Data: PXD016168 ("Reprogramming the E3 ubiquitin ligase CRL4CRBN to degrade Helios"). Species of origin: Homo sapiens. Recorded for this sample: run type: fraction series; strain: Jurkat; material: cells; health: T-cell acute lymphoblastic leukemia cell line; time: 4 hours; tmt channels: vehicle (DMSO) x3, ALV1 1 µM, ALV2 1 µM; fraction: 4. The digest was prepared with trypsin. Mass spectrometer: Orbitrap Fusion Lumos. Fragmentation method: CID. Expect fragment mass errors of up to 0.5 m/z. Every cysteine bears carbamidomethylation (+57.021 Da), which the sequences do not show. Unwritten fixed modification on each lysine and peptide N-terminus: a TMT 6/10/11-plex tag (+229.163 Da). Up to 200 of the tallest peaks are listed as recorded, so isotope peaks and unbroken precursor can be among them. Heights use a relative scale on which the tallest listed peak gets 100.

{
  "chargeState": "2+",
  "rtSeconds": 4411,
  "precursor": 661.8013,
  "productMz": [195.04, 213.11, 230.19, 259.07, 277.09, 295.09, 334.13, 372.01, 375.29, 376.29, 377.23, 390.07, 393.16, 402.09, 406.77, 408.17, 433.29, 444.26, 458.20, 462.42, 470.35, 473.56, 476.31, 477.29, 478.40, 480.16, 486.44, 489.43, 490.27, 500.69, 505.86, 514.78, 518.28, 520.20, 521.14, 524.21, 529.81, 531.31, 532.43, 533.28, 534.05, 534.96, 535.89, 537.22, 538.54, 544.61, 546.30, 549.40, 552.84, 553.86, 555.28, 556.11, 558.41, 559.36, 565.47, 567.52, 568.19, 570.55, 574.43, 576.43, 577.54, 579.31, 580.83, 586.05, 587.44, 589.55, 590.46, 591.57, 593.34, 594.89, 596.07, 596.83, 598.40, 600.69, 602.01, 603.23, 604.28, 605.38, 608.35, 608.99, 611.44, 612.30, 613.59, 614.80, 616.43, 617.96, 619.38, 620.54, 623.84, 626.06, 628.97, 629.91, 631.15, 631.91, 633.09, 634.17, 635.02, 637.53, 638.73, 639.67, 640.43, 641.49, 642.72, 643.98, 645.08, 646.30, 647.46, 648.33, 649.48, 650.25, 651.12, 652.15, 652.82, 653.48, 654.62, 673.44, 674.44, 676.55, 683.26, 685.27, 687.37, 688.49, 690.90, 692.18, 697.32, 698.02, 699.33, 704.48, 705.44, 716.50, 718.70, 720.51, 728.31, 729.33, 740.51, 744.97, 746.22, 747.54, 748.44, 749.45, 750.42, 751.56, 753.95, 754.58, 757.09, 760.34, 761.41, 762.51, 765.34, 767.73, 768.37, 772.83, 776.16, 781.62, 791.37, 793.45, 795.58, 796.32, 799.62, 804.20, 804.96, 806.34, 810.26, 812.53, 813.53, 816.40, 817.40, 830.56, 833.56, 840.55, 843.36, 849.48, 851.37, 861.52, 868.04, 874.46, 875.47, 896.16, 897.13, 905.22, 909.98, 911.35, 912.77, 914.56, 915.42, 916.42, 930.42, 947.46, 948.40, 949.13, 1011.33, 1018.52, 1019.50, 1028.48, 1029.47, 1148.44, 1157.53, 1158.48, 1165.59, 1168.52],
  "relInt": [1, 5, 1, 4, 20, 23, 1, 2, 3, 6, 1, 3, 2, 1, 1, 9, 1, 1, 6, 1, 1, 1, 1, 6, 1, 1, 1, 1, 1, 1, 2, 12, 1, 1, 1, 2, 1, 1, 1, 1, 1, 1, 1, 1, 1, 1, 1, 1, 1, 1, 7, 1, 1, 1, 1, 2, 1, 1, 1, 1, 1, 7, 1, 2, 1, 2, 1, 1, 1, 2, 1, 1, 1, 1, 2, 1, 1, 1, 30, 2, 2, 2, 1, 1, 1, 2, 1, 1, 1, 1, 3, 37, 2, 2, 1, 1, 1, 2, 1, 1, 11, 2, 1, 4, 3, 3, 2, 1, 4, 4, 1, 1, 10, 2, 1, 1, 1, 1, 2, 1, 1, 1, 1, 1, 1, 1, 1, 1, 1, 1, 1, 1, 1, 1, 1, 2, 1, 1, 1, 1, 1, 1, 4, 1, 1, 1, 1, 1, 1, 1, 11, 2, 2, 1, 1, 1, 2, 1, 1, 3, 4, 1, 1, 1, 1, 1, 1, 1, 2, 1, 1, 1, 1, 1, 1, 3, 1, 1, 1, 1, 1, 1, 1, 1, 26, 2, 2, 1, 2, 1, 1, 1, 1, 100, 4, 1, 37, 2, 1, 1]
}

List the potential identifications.
* YSCQFIEM[Oxidation] (secure, 99%)

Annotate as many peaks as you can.
277.09 [y2-H2O] | 295.09 [y2] | 390.07 [y3-H2O] | 393.16 [b1] | 408.17 [y3] | 555.28 [y4] | 556.11 [y4+i] | 640.43 [b3] | 641.49 [b3+i] | 652.82 [precursor-H2O²⁺] | 768.37 [b4] | 915.42 [b5] | 916.42 [b5+i] | 1028.48 [b6] | 1029.47 [b6+i] | 1157.53 [b7] | 1158.48 [b7+i]

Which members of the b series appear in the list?
b1, b3, b4, b5, b6 and b7.

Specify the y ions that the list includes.
y2, y3 and y4.